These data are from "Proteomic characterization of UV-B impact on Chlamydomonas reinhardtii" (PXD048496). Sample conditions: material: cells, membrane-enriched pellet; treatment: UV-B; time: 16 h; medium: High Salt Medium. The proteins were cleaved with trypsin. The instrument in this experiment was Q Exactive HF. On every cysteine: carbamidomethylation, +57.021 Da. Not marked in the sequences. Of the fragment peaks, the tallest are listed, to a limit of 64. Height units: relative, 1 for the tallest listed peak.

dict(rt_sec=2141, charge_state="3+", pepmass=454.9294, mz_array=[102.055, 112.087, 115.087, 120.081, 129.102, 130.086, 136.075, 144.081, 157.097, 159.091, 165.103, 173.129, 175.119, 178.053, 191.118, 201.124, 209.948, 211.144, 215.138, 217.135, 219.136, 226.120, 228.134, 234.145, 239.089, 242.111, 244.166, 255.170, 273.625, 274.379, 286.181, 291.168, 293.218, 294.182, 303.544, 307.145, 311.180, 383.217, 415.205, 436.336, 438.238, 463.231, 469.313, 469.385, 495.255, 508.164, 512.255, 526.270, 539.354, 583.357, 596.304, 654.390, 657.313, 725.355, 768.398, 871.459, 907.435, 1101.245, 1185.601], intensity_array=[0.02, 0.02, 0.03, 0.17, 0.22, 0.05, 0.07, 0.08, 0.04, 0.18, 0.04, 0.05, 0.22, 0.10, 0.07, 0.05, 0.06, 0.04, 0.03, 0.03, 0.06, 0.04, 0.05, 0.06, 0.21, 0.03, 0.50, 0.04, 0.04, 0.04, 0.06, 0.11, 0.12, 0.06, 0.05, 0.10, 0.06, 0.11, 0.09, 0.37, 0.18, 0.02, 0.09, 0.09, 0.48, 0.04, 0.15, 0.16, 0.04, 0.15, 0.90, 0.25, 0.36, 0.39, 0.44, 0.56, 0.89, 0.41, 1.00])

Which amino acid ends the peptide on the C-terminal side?
Lysine, i.e. K.

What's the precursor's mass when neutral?
1361.766 Da, which is the difference m/z − 1.00728 multiplied by 3.

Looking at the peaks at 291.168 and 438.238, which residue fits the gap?
The peaks are 147.070 apart, matching phenylalanine (F) with residue mass 147.068.

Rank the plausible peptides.
KIGLGNALTGFGSK (very high)

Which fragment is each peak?
imm. F = 120.081, y1-18 = 129.102, y1-17 = 130.086, int. GLG = 228.134, y2 = 234.145, y3 = 291.168, y4 = 438.238, b5 = 469.313, y5 = 495.255, b6 = 583.357, y6 = 596.304, b7 = 654.390